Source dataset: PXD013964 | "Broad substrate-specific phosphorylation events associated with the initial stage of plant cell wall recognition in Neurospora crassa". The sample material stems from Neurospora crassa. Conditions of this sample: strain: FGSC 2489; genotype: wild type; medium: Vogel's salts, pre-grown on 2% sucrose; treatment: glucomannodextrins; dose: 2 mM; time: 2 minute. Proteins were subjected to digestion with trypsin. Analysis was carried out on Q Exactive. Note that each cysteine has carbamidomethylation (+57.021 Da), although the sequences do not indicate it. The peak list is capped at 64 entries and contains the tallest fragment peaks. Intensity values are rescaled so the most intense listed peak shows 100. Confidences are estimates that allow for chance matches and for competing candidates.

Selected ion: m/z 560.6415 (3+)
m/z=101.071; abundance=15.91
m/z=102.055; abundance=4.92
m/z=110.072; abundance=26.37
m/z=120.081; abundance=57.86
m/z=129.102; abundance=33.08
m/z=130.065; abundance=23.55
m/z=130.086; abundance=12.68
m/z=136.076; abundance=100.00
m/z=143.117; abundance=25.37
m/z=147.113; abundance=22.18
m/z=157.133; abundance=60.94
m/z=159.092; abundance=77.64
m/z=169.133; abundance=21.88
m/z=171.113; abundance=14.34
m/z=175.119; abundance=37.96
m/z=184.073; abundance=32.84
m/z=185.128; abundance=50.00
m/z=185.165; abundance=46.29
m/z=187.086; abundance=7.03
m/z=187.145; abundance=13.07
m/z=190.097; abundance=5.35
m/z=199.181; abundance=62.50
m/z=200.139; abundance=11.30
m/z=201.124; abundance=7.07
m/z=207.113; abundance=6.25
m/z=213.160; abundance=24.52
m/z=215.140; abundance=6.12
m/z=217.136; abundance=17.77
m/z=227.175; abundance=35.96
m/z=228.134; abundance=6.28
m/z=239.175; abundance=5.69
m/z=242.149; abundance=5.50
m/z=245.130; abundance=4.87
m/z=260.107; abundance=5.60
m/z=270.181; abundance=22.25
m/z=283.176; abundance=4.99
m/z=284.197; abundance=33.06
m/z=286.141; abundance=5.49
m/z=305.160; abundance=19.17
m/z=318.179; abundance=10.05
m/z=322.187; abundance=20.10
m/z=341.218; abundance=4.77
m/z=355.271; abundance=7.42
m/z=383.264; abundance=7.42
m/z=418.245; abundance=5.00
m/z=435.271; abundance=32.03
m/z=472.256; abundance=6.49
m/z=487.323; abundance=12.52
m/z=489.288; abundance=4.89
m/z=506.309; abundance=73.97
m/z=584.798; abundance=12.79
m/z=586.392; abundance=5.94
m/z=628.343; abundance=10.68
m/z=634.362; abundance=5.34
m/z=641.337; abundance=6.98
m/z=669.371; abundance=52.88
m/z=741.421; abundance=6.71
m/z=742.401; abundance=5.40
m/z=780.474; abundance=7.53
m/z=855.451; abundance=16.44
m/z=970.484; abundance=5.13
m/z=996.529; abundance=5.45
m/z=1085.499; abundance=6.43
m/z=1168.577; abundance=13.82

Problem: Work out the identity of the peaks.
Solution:
mz,ion
175.119,y1 +R
322.187,y2 +F
435.271,y3 +L
506.309,y4 +A
669.371,y5 +Y
855.451,y6 +W
970.484,y7 +D
1085.499,y8 +D
227.175,b2 +LL
383.264,b4 +VG
305.160,y2-NH3
418.245,y3-NH3
199.181,a2
355.271,a4
143.117,internal GI-CO
157.133,internal AL-CO
171.113,internal GI
185.128,internal AL
185.165,internal LV-CO
213.160,internal LV
270.181,internal LVG
120.081,immonium F
136.076,immonium Y
159.092,immonium W

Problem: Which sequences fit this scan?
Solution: {"LLVGIVDDWYALFR": "99%"}

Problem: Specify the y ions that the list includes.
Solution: y1, y2, y3, y4, y5, y6, y7 and y8.